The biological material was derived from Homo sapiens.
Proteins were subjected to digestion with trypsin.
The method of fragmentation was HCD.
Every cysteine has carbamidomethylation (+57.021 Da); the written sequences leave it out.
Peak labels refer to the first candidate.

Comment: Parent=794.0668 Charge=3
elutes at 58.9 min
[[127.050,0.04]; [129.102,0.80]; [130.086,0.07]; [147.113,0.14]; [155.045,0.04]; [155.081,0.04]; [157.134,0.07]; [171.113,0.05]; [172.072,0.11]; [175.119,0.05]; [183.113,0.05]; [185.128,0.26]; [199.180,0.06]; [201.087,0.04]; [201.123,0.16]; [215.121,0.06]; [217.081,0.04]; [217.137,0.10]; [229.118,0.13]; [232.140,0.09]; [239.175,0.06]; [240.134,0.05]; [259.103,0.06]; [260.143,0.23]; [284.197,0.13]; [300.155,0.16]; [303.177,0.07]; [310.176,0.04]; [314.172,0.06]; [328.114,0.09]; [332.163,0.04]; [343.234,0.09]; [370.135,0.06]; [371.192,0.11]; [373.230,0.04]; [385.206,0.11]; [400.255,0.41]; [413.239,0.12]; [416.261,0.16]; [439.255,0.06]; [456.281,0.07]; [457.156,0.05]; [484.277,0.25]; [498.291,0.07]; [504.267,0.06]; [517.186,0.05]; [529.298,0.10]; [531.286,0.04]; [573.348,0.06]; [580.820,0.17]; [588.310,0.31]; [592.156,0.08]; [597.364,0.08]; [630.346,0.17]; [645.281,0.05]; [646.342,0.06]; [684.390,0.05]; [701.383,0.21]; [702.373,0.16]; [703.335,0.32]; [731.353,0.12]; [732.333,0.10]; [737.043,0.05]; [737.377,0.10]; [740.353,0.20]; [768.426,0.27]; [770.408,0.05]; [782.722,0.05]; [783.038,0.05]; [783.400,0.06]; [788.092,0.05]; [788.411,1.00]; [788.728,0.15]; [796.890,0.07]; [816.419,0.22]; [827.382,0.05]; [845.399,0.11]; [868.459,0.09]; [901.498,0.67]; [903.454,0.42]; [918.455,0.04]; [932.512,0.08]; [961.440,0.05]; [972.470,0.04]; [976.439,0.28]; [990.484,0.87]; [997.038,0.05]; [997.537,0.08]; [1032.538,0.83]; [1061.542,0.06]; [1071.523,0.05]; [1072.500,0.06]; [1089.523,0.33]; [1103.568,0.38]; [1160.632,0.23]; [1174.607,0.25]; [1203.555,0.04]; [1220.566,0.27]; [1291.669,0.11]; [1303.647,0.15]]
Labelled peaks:
147.113 → y1
343.234 → y3
400.255 → y4
529.298 → y5
630.346 → y6
701.383 → y7
788.411 → y8
901.498 → y9
1032.538 → y10
1160.632 → y11
580.820 → y11++
1291.669 → y12
646.342 → y12++
868.459 → y16++
932.512 → y17++
997.038 → y18++
1061.542 → y19++
737.043 → y20+++
172.072 → b2
259.103 → b3
517.186 → b5
645.281 → b6
845.399 → b8
976.439 → b9
1089.523 → b10
1220.566 → b11
740.353 → b13++
796.890 → b14++
129.102 → y1-H2O
130.086 → y1-NH3
770.408 → y8-H2O
155.045 → b2-NH3
370.135 → b4-H2O
827.382 → b8-H2O
1071.523 → b10-H2O
1072.500 → b10-NH3
731.353 → b13-H2O++
155.081 → internal-GP
183.113 → internal-SL-H2O
201.123 → internal-SL
217.081 → internal-SE
260.143 → internal-MK
332.163 → internal-SLM
504.267 → internal-MIMK
737.377 → y20+++ isotope
997.537 → y18++ isotope
Best candidate: GNSEEKSLMIMKMISATEGPVK (prob. 99%)
Mods: none
Error: -2.6 ppm
Bond coverage: 18 of 21
Measured neutral mass: 2379.179 Da